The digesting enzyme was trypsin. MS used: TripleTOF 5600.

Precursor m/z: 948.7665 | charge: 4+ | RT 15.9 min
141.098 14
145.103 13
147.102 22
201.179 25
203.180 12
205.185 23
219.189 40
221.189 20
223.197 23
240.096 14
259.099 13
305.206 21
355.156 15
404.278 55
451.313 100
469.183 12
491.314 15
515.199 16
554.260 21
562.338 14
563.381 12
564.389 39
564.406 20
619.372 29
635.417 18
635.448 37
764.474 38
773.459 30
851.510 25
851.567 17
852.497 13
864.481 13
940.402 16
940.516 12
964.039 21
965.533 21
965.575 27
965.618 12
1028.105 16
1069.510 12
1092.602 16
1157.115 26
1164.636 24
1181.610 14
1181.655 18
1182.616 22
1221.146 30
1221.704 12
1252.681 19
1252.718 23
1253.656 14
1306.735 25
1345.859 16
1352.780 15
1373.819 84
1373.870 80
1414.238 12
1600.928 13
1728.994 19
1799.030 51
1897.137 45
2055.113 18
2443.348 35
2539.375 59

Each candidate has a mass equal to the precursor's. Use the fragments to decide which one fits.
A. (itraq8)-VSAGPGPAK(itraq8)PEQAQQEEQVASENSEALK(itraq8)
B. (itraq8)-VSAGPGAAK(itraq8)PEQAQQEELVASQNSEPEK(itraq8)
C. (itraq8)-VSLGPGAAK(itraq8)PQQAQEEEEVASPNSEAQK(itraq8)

Option A: (itraq8)-VSAGPGPAK(itraq8)PEQAQQEEQVASENSEALK(itraq8).

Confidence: near certain, 99%
Peaks accounted for: 451.313 y(1) | 1373.819 b(9) | 404.278 b(1) | 1799.030 b(13) | 764.474 y(4) | 635.448 y(3) | 1221.146 b(18)++ | 773.459 b(6) | 619.372 b(4) | 965.575 y(6) | 1157.115 b(17)++ | 851.510 y(5) | 964.039 b(14)++ | 564.406 y(2) | 1252.681 y(9) | 2055.113 b(15) | 1092.602 b(16)++ | 491.314 b(2) | 1181.610 y(8) | 852.497 b(7)-H2O | 864.481 b(12)++ | 1414.238 b(22)++